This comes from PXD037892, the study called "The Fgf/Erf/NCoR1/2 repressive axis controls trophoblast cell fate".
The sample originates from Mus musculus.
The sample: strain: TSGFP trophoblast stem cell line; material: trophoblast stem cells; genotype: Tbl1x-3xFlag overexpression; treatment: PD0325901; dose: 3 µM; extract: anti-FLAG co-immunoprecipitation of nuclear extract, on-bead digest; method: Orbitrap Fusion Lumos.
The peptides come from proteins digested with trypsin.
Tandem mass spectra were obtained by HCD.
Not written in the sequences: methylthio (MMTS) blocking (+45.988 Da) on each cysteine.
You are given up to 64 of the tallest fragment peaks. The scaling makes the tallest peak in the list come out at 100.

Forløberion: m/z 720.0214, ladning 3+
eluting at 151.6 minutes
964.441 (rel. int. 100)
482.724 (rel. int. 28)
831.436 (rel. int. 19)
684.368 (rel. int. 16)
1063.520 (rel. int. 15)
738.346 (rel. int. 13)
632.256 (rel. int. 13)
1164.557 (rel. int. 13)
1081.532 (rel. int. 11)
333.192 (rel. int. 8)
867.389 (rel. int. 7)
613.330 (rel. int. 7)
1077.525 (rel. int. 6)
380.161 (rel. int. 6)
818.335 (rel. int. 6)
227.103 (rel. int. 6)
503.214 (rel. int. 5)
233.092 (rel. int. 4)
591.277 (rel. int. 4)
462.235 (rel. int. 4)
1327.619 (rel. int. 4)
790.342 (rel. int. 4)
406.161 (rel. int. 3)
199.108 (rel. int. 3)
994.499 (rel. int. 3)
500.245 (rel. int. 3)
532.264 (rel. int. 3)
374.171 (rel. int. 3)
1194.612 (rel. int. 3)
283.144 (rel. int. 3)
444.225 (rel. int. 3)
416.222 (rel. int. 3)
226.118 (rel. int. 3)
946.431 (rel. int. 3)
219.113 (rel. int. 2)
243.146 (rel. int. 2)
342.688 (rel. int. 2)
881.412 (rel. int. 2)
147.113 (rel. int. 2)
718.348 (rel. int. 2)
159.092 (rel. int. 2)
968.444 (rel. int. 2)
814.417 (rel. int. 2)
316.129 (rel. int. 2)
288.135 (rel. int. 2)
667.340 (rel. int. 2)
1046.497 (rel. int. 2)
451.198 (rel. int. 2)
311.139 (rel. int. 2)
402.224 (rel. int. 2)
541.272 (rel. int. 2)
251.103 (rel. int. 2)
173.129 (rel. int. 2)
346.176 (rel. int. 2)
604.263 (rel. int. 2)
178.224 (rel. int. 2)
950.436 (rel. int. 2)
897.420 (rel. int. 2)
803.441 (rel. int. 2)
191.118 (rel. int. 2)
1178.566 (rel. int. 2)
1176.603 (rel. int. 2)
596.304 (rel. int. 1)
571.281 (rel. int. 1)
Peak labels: y1 (147.113), y2 (333.192), y3 (462.235), y4 (591.277), y5 (738.346), y6 (867.389), y7 (964.441), y7++ (482.724), y8 (1077.525), y9 (1164.557), y10 (1327.619), b2 (243.146), b4 (500.245), b5 (613.330), b6 (684.368), b6++ (342.688), b7 (831.436), b7++ (416.222), b8 (994.499), b9 (1081.532), b9++ (541.272), b10 (1194.612), y3-H2O (444.225), y7-H2O (946.431), b2-NH3 (226.118), b5-NH3 (596.304), b6-NH3 (667.340), b9-H2O (1063.520), b9-H2O++ (532.264), b10-H2O (1176.603), a7 (803.441), int AF-CO (191.118), int PE-CO (199.108), int AF (219.113), int PE (227.103), int YS-H2O (233.092), int YS (251.103), int FY-CO (283.144), int EW-CO (288.135), int FY (311.139), int EW (316.129), int PEF (374.171), int EFE (406.161), int PEFE (503.214), int PEFEE (632.256), int PEFEEW (818.335), immonium W (159.092)
Matches:
  NKQEIAFYSLPEFEEWK: very strong
Mods: none
Theoretical neutral mass: 2157.0419 Da
Mass error: +0.2 ppm
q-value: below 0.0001
Species: Mus musculus
Observed mass: 2157.042 Da